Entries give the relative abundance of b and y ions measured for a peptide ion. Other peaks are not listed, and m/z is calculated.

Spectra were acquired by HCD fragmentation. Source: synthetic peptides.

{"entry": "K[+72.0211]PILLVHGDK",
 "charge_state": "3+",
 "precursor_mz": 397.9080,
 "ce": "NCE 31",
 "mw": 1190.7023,
 "peakList": {"147.113": [44, "y1"], "228.614": [31, "y4++"], "262.140": [13, "y2"], "278.148": [9, "y5++"], "298.176": [9, "b2"], "319.161": [59, "y3"], "334.690": [8, "y6++"], "368.752": [1, "b6++"], "391.232": [8, "y7++"], "411.260": [36, "b3"], "437.281": [5, "b7++"], "447.774": [11, "y8++"], "456.220": [88, "y4"], "465.792": [2, "b8++"], "496.300": [66, "y9++"], "523.306": [19, "b9++"], "524.344": [33, "b4"], "555.289": [43, "y5"], "637.428": [26, "b5"], "668.373": [44, "y6"], "736.497": [3, "b6"], "781.457": [100, "y7"], "894.541": [19, "y8"]}}

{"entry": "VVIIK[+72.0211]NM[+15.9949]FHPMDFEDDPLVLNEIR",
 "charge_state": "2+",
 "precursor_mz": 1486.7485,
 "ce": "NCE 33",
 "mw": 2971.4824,
 "peakList": {"175.119": [16, "y1"], "199.144": [19, "b2"], "288.203": [11, "y2"], "312.228": [24, "b3"], "425.312": [7, "b4"], "531.289": [6, "y4"], "625.428": [7, "b5"], "644.373": [7, "y5"], "739.471": [6, "b6"], "953.578": [100, "y8"], "1068.605": [12, "y9"], "1183.632": [5, "y10"], "1459.743": [9, "y12"], "1802.863": [25, "y15"]}}

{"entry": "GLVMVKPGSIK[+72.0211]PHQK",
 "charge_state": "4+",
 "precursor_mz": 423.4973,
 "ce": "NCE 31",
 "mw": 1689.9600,
 "peakList": {"147.113": [62, "y1"], "171.113": [43, "b2"], "255.145": [22, "y4++"], "270.181": [14, "b3"], "275.171": [15, "y2"], "355.201": [10, "y9+++"], "355.203": [10, "y5++"], "411.745": [2, "y6++"], "412.230": [17, "y3"], "430.922": [5, "y11+++"], "474.603": [23, "y12+++"], "483.772": [1, "y8++"], "507.625": [12, "y13+++"], "509.283": [60, "y4"], "532.298": [100, "y9++"], "545.320": [1, "y14+++"], "596.346": [48, "y10++"], "645.880": [26, "y11++"], "709.399": [8, "y5"], "711.400": [14, "y12++"], "909.515": [1, "y7"], "966.537": [9, "y8"], "1063.589": [17, "y9"]}}

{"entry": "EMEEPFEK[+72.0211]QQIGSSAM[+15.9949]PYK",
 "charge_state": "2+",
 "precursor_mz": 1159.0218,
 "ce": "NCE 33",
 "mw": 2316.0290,
 "peakList": {"147.113": [20, "y1"], "261.090": [25, "b2"], "310.176": [15, "y2"], "390.133": [21, "b3"], "407.229": [98, "y3"], "554.264": [20, "y4"], "712.333": [12, "y6"], "763.297": [11, "b6"], "799.365": [17, "y7"], "856.387": [100, "y8"], "899.938": [21, "y15++"], "969.471": [46, "y9"], "1097.530": [29, "y10"], "1225.588": [22, "y11"], "1425.704": [29, "y12"], "1554.747": [22, "y13"], "1798.868": [20, "y15"]}}